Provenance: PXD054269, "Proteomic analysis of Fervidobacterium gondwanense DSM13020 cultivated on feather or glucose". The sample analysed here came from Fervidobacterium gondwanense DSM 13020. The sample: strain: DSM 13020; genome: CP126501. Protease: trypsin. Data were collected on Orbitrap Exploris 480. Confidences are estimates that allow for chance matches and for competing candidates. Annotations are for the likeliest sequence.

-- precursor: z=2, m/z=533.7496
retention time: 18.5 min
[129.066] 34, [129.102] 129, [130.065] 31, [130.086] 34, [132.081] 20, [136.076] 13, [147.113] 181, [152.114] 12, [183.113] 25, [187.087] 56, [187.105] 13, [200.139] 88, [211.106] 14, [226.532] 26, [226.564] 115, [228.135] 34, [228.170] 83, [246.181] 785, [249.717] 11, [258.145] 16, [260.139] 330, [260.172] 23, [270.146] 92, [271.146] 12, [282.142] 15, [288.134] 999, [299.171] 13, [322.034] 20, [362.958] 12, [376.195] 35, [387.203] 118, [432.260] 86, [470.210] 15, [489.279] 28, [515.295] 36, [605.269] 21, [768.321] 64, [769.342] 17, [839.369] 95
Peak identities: [(376.195, "y3 +SNR"), (605.269, "y5 +ND"), (768.321, "y6 +Y"), (839.369, "y7 +A"), (228.135, "b2 +NL"), (299.171, "b3 +A"), (211.106, "b2-17"), (282.142, "b3-17"), (200.139, "a2"), (136.076, "Imm-Y")]
Potential peptides:
1. NLAYNDSNR	90%
Mods: none; Formula: C43H67N15O17; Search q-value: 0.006; Protein's organism: Fervidobacterium gondwanense; Measured neutral mass: 1065.485 Da